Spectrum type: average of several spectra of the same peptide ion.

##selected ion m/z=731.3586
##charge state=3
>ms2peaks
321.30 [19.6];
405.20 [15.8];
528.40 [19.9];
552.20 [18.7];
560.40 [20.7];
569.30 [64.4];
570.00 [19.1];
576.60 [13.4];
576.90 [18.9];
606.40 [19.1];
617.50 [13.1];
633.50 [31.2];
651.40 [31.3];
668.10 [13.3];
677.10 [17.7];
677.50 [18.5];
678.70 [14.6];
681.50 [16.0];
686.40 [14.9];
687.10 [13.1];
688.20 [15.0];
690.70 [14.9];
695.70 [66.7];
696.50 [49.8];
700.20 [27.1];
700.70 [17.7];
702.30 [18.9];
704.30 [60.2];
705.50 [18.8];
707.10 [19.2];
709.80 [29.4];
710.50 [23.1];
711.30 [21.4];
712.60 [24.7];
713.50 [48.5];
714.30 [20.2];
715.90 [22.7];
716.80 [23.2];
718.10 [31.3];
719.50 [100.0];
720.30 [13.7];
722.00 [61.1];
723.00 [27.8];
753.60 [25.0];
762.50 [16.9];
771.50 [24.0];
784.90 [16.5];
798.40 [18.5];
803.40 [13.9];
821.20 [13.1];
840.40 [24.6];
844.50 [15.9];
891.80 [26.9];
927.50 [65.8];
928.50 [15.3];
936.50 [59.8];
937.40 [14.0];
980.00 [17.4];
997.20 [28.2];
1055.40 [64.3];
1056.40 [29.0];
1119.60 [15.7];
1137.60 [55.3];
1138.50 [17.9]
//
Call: YM(+15.99)LQVM(+15.99)EQPLSSFTIASSK - very high
Theoretical neutral mass: 2191.0541 Da | Order not shown by the fragments: Y1-Q4, E7-Q8, L10-S11, I15-A16, S18-K19
Identified fragments: 927.50 [y9+ or b7+], 569.30 [y11++], 1055.40 [b8+], 936.50 [b16++], 1137.60 [y11+], 651.40 [b5+], 633.50 [y12++ or b10++], 1056.40 [b8+ iso1], 753.60 [y7+], 840.40 [y8+], 771.50 [y14++], 321.30 [y3+], 606.40 [y6+], 576.90 [b9++], 552.20 [b4+], 798.40 [b6+], 1138.50 [y11+ iso1], 677.10 [b11++], 980.00 [b17++], 844.50 [b14++], 821.20 [y15++]

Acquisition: organism=Schizosaccharomyces pombe. The fragments were produced by CID. Fragment masses are of low resolution, good to about 0.5 m/z.